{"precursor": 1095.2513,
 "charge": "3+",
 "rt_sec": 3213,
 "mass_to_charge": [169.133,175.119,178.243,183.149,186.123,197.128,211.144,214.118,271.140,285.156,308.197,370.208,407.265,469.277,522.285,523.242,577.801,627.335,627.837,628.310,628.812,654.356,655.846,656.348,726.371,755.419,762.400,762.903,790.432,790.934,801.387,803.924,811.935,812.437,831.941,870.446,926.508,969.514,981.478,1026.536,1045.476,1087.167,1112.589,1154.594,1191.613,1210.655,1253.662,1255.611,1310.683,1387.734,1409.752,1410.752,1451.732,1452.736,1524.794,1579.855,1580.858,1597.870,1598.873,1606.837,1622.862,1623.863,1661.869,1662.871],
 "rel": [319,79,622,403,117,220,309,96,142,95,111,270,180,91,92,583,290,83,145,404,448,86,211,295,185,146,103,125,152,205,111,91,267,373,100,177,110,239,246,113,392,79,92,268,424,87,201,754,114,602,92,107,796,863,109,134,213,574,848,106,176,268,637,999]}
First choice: K[Carbamyl]YAHLVDVGQVGVNVPIPVPLPM[Oxidation]FSFTGSR [toss-up]; or [Carbamyl]-KYAHLVDVGQVGVNVPIPVPLPM[Oxidation]FSFTGSR [long shot]; or [Carbamyl]-KYAHLVDVGQVGVNVPIPVPLP[Oxidation]MFSFTGSR [long shot]
Positional isomers that this scan does not fully resolve.
Source protein: Methylmalonate-semialdehyde/malonate-semialdehyde dehydrogenase [acylating], mitochondrial (ALDH6A1, Q02252)
Residues: 459-488
Precursor neutral mass: 3282.732 Da
Interpreted peaks for the leading candidate: y1 175.12, int. GVN 271.14, int. VGQ 285.16, int. PIP 308.20, int. VGVN 370.21, int. VPIP 407.27, y9++ 523.24, b10++ 577.80, b11++ 627.34, y11++ 628.31, y11++ 13C 628.81, b12++ 655.85, b5 656.35, y13++ 726.37, b6 755.42, b14++ 762.40, b14++ 13C 762.90, y7 801.39, b15++ 811.94, b15++ 13C 812.44, b7 870.45, b8 969.51, y9-CH4SO 981.48, b9 1026.54, y9 1045.48, b10 1154.59, y11-CH4SO 1191.61, b11 1253.66, y11 1255.61, b12 1310.68, y13-CH4SO 1387.73, b13 1409.75, b13 13C 1410.75, y13 1451.73, y13 13C 1452.74, y15-CH4SO 1597.87, y15-CH4SO 13C 1598.87, b15 1622.86, b15 13C 1623.86, y15 1661.87, y15 13C 1662.87

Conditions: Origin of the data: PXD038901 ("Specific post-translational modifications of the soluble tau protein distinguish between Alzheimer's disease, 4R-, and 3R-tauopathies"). Species: Homo sapiens. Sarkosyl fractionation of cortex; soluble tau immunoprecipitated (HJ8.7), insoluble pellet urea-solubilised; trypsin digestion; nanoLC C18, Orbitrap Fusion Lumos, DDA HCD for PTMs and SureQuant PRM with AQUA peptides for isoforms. Sample conditions: material: post mortem brain cortex. The digest was prepared with trypsin. Fragmentation: HCD; instrument: Orbitrap Fusion Lumos.